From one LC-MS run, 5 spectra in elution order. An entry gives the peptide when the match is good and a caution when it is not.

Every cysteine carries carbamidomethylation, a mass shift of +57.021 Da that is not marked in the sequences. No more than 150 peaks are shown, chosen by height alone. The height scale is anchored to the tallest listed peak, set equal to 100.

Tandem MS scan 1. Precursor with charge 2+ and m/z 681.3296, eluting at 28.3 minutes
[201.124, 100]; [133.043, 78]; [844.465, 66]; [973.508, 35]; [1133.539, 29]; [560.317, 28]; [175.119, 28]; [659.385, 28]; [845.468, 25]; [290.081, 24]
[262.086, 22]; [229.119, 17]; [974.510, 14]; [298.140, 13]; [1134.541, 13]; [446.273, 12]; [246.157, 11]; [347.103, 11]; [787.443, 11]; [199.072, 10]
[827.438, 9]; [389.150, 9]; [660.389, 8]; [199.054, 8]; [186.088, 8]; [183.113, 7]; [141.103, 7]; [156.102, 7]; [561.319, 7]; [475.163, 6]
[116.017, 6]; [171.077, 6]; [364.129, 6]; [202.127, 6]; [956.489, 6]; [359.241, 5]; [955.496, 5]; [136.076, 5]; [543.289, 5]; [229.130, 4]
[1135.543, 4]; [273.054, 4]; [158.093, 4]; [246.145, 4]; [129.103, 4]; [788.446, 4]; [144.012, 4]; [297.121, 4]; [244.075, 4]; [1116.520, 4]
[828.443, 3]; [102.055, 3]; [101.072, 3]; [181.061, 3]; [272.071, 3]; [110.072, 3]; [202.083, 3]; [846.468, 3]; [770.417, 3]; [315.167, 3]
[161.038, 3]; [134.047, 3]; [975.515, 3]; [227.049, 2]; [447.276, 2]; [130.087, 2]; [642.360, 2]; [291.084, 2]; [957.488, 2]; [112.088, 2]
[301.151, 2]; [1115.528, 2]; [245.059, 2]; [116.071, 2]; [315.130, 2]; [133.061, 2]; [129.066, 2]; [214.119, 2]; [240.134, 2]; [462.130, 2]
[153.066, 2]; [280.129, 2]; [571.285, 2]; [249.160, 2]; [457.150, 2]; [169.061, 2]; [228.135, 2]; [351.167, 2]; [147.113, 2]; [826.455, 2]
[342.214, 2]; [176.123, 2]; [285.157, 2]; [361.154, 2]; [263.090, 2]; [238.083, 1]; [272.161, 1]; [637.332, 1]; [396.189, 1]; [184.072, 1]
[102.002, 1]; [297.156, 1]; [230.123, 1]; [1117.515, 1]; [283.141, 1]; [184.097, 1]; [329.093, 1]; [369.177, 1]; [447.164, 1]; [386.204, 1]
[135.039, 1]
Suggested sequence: DICEGQVNSLAR [secure, 99%]
Theoretical neutral mass: 1360.6405 Da; Bond coverage: 10 of 11; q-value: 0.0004
Fragment assignments:
m/z 175.119: y1
m/z 246.157: y2
m/z 359.241: y3
m/z 446.273: y4
m/z 560.317: y5
m/z 659.385: y6
m/z 787.443: y7
m/z 844.465: y8
m/z 973.508: y9
m/z 1133.539: y10
m/z 229.119: b2
m/z 389.150: b3
m/z 158.093: y1-NH3
m/z 229.130: y2-NH3
m/z 342.214: y3-NH3
m/z 543.289: y5-NH3
m/z 642.360: y6-NH3
m/z 770.417: y7-NH3
m/z 826.455: y8-H2O
m/z 827.438: y8-NH3
m/z 955.496: y9-H2O
m/z 956.489: y9-NH3
m/z 1115.528: y10-H2O
m/z 201.124: a2
m/z 361.154: a3
m/z 184.072: NS-H2O internal
m/z 186.088: GQ internal
m/z 202.083: NS internal
m/z 214.119: VN internal
m/z 228.135: QV internal
m/z 262.086: CE-CO internal
m/z 272.071: CE-H2O internal
m/z 272.161: SLA internal
m/z 283.141: VNS-H2O internal
m/z 285.157: GQV internal
m/z 290.081: CE internal
m/z 297.121: EGQ-H2O internal
m/z 297.156: NSL-H2O internal
m/z 301.151: VNS internal
m/z 315.130: EGQ internal
m/z 315.167: NSL internal
m/z 329.093: CEG-H2O internal
m/z 347.103: CEG internal
m/z 386.204: NSLA internal
m/z 475.163: CEGQ internal
m/z 101.072: imm. Q
m/z 102.055: imm. E
m/z 112.088: imm. R-NH3
m/z 133.043: imm. C(cam)
m/z 134.047: imm. C(cam) M+1
m/z 176.123: y1 M+1
m/z 202.127: a2 M+1
m/z 230.123: b2 M+1
m/z 263.090: CE-CO internal M+1
m/z 291.084: CE internal M+1
m/z 447.276: y4 M+1
m/z 561.319: y5 M+1
m/z 660.389: y6 M+1
m/z 788.446: y7 M+1
m/z 828.443: y8-NH3 M+1
m/z 845.468: y8 M+1
m/z 846.468: y8 M+2
m/z 957.488: y9-NH3 M+1
m/z 974.510: y9 M+1
m/z 975.515: y9 M+2
m/z 1134.541: y10 M+1
m/z 1135.543: y10 M+2

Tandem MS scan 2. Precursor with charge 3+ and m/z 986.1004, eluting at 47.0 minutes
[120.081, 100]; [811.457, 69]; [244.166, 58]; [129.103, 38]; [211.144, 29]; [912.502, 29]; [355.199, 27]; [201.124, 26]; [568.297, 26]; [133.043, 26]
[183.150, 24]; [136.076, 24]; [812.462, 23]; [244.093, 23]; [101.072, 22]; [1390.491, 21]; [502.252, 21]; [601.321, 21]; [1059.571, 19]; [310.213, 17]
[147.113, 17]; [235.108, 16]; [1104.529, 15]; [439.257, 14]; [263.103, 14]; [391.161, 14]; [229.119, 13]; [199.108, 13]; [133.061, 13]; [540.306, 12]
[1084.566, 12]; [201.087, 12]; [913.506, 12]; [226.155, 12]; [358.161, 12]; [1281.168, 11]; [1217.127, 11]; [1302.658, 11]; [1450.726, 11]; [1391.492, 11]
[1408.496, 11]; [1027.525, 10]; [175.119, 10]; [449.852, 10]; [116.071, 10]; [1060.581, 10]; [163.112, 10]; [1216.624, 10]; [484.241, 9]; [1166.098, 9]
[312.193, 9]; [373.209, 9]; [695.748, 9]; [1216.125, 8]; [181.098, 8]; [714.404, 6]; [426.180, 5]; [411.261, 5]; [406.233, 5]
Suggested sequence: no reliable match

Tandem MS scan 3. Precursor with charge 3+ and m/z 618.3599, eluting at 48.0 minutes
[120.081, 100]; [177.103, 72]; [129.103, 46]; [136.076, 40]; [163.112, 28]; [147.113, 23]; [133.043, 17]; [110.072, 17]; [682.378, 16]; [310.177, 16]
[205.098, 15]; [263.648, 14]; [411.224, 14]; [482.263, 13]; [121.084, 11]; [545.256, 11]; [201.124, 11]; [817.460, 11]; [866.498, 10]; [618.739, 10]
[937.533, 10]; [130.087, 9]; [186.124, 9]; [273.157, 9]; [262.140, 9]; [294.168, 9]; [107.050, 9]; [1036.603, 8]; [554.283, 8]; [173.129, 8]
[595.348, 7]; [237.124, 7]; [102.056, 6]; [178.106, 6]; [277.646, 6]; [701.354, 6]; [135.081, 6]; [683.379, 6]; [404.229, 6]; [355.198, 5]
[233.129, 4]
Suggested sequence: GFGGLSGKIVAALSIATYK [secure, 99%]
Theoretical neutral mass: 1852.0458 Da; Bond coverage: 10 of 18; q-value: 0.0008
Fragment assignments:
m/z 147.113: y1
m/z 310.177: y2
m/z 411.224: y3
m/z 482.263: y4
m/z 595.348: y5
m/z 682.378: y6
m/z 866.498: y8
m/z 937.533: y9
m/z 1036.603: y10
m/z 205.098: b2
m/z 817.460: b9
m/z 129.103: y1-H2O
m/z 130.087: y1-NH3
m/z 177.103: a2
m/z 173.129: LS-CO internal
m/z 186.124: GK internal
m/z 201.124: LS internal
m/z 273.157: SGK internal
m/z 120.081: imm. F
m/z 136.076: imm. Y
m/z 121.084: imm. F M+1
m/z 178.106: a2 M+1
m/z 683.379: y6 M+1

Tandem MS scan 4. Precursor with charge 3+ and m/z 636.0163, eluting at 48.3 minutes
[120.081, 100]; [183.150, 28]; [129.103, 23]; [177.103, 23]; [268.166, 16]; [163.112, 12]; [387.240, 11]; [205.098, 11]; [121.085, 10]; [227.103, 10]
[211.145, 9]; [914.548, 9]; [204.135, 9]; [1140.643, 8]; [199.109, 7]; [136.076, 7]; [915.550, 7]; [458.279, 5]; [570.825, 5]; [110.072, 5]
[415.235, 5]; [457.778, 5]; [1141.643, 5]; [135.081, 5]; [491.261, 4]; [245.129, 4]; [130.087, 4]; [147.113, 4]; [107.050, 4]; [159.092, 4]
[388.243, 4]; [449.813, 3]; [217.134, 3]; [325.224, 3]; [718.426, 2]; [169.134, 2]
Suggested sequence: GFFPLGFPEPVKVTWGK [probable, 90%]
Theoretical neutral mass: 1905.0189 Da; Bond coverage: 7 of 16; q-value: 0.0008
Fragment assignments:
m/z 147.113: y1
m/z 204.135: y2
m/z 491.261: y4
m/z 718.426: y6
m/z 914.548: y8
m/z 457.778: y8^2
m/z 1140.643: y10
m/z 570.825: y10^2
m/z 205.098: b2
m/z 129.103: y1-H2O
m/z 130.087: y1-NH3
m/z 177.103: a2
m/z 183.150: PL-CO internal
m/z 199.109: PE-CO internal
m/z 211.145: PL internal
m/z 217.134: FP-CO internal
m/z 227.103: PE internal
m/z 245.129: FP internal
m/z 268.166: PLG internal
m/z 325.224: PVK internal
m/z 415.235: FPLG internal
m/z 120.081: imm. F
m/z 159.092: imm. W
m/z 121.085: imm. F M+1
m/z 458.279: y8^2 M+1
m/z 915.550: y8 M+1
m/z 1141.643: y10 M+1

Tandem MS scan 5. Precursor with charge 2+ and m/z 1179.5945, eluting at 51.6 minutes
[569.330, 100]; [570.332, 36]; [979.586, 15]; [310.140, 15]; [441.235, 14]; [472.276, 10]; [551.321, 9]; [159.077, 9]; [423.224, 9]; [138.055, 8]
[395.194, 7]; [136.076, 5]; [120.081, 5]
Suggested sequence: GTEAAGTTMWEIMPISLPPDLK [uncertain, 60%]
Fragment assignments:
m/z 472.276: y4
m/z 569.330: y5
m/z 979.586: y9
m/z 159.077: b2
m/z 551.321: y5-H2O
m/z 310.140: PPD internal
m/z 423.224: LPPD internal
m/z 570.332: y5 M+1

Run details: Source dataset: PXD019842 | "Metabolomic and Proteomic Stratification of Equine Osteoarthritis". Sample from Equus caballus. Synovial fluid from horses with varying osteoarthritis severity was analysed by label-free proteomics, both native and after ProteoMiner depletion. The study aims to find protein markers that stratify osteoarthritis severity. Recorded for this sample: material: synovial fluid; extract: native (no depletion). Proteolytic enzyme: trypsin. The mass spectrometer used for acquisition was Q Exactive.